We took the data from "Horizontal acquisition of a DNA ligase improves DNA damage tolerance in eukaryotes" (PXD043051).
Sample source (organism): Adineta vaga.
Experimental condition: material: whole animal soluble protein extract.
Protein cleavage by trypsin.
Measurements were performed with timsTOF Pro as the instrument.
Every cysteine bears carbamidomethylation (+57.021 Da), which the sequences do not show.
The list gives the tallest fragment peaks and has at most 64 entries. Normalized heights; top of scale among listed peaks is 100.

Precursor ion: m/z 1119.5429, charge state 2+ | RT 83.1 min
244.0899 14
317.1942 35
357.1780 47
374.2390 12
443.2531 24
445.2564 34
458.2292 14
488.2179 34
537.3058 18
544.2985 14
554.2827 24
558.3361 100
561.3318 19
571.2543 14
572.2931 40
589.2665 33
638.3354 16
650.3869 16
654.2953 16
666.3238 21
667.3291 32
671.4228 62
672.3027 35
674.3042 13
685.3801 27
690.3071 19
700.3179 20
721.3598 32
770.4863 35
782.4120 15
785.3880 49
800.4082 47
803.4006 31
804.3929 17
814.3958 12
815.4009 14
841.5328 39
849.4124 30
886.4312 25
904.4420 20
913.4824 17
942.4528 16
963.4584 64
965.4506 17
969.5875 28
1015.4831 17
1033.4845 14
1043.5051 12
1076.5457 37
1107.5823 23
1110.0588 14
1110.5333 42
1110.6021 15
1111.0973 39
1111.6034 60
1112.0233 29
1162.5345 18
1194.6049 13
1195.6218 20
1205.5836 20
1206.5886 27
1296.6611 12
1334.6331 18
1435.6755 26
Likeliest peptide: no peptide assigned
Neutral mass: 2237.071 Da